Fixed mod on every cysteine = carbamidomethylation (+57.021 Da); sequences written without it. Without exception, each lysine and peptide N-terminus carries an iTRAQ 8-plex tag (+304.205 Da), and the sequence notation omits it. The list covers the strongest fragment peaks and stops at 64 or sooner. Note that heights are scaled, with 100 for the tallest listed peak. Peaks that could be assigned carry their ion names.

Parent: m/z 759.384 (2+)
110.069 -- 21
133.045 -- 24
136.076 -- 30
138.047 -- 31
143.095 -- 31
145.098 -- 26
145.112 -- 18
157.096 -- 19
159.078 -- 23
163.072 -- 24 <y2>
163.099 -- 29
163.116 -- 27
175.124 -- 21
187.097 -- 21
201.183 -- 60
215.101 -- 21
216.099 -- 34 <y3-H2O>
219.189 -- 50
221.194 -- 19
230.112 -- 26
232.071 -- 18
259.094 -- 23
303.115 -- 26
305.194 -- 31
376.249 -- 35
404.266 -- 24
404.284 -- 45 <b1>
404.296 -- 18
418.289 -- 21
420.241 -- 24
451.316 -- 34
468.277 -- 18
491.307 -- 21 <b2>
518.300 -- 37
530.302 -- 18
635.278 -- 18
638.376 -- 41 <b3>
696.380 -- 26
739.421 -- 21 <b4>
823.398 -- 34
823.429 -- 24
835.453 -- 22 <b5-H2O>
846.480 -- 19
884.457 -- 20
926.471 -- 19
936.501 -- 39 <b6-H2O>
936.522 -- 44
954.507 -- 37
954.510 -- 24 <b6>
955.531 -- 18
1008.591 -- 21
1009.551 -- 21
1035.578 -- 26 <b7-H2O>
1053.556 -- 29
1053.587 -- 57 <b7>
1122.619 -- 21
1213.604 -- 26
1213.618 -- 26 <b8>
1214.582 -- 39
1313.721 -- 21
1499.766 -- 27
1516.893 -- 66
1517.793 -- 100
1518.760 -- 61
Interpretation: VSFTNTVCAASG
Match probability: 0.99
PTMs: only the fixed ones | Elemental formula: C57[13C]7H104N17[15N]O22S | Explained intensity: 20% | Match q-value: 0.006 | Measured neutral mass: 1516.753 Da | Cleavage: one end was not made by the enzyme | Residues the ladder does not order: N5-T6, S11-G12

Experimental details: The sample was prepared from Arachis hypogaea. The peptides result from digestion with trypsin. Spectra were acquired on TripleTOF 5600.